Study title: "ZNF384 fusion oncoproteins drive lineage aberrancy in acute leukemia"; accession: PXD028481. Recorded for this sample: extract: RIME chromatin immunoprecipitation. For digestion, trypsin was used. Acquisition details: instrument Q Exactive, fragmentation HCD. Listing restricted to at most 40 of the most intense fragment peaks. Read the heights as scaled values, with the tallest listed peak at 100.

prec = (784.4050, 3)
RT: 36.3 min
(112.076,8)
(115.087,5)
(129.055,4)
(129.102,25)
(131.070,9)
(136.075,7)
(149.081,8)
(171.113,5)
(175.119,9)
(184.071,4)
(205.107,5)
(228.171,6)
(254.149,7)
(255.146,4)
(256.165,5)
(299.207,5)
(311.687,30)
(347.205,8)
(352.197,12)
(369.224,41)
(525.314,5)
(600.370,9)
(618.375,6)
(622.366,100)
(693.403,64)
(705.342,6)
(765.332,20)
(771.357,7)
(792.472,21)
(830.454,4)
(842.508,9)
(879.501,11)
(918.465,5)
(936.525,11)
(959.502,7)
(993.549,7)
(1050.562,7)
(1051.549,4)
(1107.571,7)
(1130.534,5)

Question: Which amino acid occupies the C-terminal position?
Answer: Residue: arginine (R).

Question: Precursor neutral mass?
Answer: With 1.00728 as the proton mass, (m/z − 1.00728) × 3 = 2350.193 Da.

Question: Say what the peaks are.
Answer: {"y1": 175.119, "y3": 369.224, "y4": 525.314, "y5": 622.366, "y5^2+": 311.687, "y6": 693.403, "y6^2+": 347.205, "y7": 792.472, "y8": 879.501, "y9": 936.525, "y10": 993.549, "y11": 1050.562, "b2": 228.171, "b3": 299.207, "b6": 600.370, "b8": 830.454, "b9": 959.502, "y2-NH3": 255.146, "y3-NH3": 352.197, "b19-H2O^2+": 771.357, "VA internal": 171.113, "PK[+27.9949] internal": 254.149}

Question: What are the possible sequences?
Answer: KVASTLTEEGGGGGGGGGSVAPK[+27.9949]PPR
P(correct): 0.90
Close rivals: -

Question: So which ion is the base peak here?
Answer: The peak at m/z 622.366 comes from y5, that is, the last 5 residues (PKPPR), charge 1+.